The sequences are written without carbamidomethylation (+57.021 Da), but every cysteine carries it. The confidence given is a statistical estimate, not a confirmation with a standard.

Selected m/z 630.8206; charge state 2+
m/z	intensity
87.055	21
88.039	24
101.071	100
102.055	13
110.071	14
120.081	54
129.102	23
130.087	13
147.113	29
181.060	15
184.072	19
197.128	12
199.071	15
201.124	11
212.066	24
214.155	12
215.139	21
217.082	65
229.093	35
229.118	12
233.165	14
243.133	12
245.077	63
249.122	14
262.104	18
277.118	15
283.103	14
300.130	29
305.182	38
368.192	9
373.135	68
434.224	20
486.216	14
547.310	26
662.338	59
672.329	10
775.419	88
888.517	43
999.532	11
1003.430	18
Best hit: DEQIIDLESAK
How sure: 99%
Modified residues: none; Elemental formula: C53H89N13O22; Mass error: +1.7 ppm; Explained intensity: 64%; Cleavages seen: 8 of 10; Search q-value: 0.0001; Species: Helicobacter pylori; Neutral mass: 1259.627 Da; Residues the ladder does not order: D1-E2, S9-A10
Labelled peaks: a1 = 88.039; imm(Q) = 101.071; imm(E) = 102.055; y1-H2O = 129.102; y1-NH3 = 130.087; y1 = 147.113; y2-NH3 = 201.124; int(LE-CO) = 215.139; a2 = 217.082; int(ID) = 229.118; int(LE) = 243.133; b2 = 245.077; y3 = 305.182; b3 = 373.135; y4 = 434.224; b4 = 486.216; y5 = 547.310; y6 = 662.338; y7 = 775.419; y9-NH3 = 999.532

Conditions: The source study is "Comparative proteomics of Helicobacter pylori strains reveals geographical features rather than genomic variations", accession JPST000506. Proteolysis: trypsin.